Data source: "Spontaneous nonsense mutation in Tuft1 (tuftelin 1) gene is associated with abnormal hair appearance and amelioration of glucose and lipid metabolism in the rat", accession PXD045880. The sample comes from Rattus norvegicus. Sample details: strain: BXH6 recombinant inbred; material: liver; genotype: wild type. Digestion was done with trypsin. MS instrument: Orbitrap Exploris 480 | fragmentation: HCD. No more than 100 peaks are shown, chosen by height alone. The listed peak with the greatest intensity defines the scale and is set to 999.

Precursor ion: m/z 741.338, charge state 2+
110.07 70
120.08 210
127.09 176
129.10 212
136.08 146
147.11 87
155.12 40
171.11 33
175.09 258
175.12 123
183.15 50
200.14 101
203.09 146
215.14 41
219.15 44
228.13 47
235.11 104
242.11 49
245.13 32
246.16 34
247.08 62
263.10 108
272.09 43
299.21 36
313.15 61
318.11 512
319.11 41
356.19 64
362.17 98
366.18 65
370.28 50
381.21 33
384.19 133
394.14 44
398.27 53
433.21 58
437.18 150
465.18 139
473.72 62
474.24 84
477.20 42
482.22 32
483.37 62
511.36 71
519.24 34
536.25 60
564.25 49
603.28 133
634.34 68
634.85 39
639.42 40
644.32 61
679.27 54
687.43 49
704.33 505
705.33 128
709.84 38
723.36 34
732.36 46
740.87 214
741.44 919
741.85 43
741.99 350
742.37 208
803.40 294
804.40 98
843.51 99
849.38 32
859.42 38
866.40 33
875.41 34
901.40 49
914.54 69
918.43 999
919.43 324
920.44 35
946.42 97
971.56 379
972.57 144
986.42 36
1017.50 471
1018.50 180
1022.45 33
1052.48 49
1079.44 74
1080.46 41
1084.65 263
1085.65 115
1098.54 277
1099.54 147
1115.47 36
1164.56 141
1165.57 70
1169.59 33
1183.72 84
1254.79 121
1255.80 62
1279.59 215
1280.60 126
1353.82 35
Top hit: AMDFVDVTENNAR (prob. 99%)
Modifications: none | Elemental formula: C61H96N18O23S | Share of listed intensity explained: 49% | Backbone bonds with an ion: 10 of 12 | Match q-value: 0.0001 | Taxon: Rattus norvegicus
Identified fragments: 918.43 -> y8; 318.11 -> b3; 704.33 -> y6; 1017.50 -> y9; 919.43 -> y8 13C; 803.40 -> y7; 175.09 -> a2; 1279.59 -> y11; 120.08 -> imm(F); 1018.50 -> y9 13C; 437.18 -> a4; 203.09 -> b2; 1164.56 -> y10; 465.18 -> b4; 603.28 -> y5; 705.33 -> y6 13C; 1280.60 -> y11 13C; 175.12 -> y1; 263.10 -> internal DF; 235.11 -> internal DF-28; 804.40 -> y7 13C; 362.17 -> internal DFV; 474.24 -> y4; 1165.57 -> y10 13C; 247.08 -> internal MD; 536.25 -> a5; 679.27 -> b6; 564.25 -> b5; 901.40 -> y8-17; 394.14 -> internal MDF; 477.20 -> internal DFVD; 319.11 -> b3 13C; 920.44 -> y8 13C2; 246.16 -> y2